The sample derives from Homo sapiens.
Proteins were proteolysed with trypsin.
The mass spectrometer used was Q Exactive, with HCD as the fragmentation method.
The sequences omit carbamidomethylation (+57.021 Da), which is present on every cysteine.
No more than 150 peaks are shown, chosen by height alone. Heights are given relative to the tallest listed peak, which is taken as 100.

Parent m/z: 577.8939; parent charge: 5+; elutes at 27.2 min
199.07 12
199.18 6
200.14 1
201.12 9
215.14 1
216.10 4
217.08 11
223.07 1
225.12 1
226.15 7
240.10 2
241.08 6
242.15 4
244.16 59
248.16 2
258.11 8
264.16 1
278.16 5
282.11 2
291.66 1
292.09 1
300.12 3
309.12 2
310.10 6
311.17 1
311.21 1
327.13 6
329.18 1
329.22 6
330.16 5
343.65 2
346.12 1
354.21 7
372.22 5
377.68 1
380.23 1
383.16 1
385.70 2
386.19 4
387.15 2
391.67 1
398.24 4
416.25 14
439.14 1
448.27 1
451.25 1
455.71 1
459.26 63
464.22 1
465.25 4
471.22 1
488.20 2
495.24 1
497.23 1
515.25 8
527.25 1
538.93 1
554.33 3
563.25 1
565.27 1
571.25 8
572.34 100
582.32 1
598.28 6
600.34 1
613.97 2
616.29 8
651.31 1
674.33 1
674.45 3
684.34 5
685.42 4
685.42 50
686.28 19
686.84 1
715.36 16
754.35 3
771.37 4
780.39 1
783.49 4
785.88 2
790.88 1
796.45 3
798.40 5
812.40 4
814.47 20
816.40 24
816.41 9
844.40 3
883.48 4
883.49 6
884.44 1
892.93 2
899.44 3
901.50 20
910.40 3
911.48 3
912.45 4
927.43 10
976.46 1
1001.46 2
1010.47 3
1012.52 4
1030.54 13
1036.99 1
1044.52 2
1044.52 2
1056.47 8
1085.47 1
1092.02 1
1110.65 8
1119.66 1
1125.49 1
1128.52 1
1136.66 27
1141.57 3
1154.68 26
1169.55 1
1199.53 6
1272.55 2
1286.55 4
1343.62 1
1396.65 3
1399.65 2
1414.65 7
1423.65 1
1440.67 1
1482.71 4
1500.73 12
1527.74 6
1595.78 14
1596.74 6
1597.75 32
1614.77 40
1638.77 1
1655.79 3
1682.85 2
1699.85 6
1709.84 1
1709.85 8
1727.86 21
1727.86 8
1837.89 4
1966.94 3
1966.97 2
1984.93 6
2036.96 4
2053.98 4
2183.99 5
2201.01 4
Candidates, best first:
- SLKSPSDTLDGRNENLQESEILSQPK (99%)
Share of listed intensity explained: 66% | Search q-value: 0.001 | Protein: Partner and localizer of BRCA2 (PALB2, Q86YC2) | Protein positions: 354-379 | Species: Homo sapiens | Measured neutral mass: 2884.433 Da | Order not fixed by the main ion series: S1-L2, P5-S6, G11-E14, P25-K26
Peak annotations: y5 572.34; y4 459.26; y2 244.16; y6 685.42; b15 1614.77; b15-17 1597.75; b16 1727.86; y7 814.47; y8 901.50; b7 715.36; b4 416.25; y9 1030.54; internal-DT-18 199.07; b14 1500.73; internal-DT 217.08; b8 816.41; b2 201.12; internal-QE 258.11; b16-18 1709.85; y2-18 226.15; y3-18 354.21; b3 329.22; a16 1699.85; b18 1984.93; y8-18 883.49; b15-18 1596.74; y3 372.22; b8-18 798.40; y5-17(2+) 278.16; b20-17 2183.99; internal-DTL 330.16; y9-18 1012.52; b20 2201.01; internal-LQ 242.15; b9(2+) 465.25; b14-18 1482.71; b4-18 398.24; b19-18 2053.98; b17-18 1837.89; internal-SQ 216.10; y7-18 796.45; b18-18 1966.94; b9-18 911.48; internal-PSD 300.12; y5-18 554.33; y10-17 1141.57; internal-PSD-18 282.11; internal-SPSD 387.15; internal-QE-18 240.10; b10 1044.52; internal-LSQ-18 311.17; b15(3+) 538.93; b6 600.34; internal-TL 215.14; y8(2+) 451.25; b20-18(2+) 1092.02; y15-17(2+) 884.44; b6-18(2+) 291.66; internal-LSQ 329.18; b6-18 582.32; internal-NENL 471.22; internal-ESE 346.12; b3-18 311.21